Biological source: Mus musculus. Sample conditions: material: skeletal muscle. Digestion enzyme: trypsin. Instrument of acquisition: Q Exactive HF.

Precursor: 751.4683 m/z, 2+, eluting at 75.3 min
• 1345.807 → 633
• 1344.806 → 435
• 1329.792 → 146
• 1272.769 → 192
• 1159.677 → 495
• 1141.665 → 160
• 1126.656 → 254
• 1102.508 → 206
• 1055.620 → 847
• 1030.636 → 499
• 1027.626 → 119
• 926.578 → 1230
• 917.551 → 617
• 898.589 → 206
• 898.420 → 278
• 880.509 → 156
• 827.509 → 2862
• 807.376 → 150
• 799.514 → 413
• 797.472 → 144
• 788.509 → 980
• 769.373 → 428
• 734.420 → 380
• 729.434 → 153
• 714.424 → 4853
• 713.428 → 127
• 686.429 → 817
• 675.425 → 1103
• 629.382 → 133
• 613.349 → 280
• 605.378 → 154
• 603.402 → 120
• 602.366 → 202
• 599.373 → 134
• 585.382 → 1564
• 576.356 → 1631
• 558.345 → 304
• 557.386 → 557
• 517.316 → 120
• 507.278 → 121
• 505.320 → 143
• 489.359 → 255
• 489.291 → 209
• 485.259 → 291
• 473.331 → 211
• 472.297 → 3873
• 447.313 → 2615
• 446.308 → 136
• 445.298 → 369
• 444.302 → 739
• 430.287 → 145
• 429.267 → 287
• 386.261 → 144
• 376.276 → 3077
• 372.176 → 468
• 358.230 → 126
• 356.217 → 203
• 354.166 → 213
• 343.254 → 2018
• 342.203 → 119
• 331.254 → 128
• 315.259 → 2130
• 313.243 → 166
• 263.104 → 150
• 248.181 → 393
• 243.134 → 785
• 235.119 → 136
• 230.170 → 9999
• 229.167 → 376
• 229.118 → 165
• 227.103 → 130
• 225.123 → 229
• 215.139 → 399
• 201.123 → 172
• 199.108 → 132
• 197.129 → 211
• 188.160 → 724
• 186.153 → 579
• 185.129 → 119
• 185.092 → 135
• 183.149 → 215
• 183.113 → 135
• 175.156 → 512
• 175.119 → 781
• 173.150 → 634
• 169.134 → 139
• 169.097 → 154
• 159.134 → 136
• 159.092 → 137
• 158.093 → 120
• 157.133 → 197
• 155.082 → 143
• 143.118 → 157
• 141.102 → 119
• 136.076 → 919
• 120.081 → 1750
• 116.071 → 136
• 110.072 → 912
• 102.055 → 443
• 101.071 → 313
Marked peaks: 376.276 [y1], 447.313 [y2], 576.356 [y3], 675.425 [y4], 788.509 [y5], 917.551 [y6], 1030.636 [y7], 1159.677 [y8], 343.254 [b1], 472.297 [b2], 585.382 [b3], 714.424 [b4], 827.509 [b5], 926.578 [b6], 1055.620 [b7], 1126.656 [b8], 430.287 [y2-NH3], 558.345 [y3-H2O], 1141.665 [y8-H2O], 315.259 [a1], 444.302 [a2], 557.386 [a3], 686.429 [a4], 799.514 [a5], 1027.626 [a7], 201.123 [internal VE-CO], 215.139 [internal EL-CO], 225.123 [internal EL-H2O], 229.118 [internal VE], 243.134 [internal EL], 342.203 [internal ELV], 354.166 [internal ELE-H2O], 356.217 [internal LEL], 372.176 [internal ELE], 485.259 [internal ELEL], 102.055 [imm E], 230.170 [whole tag]
Proposed sequence: (+229.16)-IELELVEAK(+229.16)
Assignment confidence: secure
Mods: a TMT 6/10/11-plex tag on the N-terminus and a TMT 6/10/11-plex tag on K9
Elemental formula: C63[13C]8H122N12[15N]2O20
Monoisotopic mass: 1500.9169 Da
Explained intensity: 73%
Protein: Titin (Ttn, A2ASS6)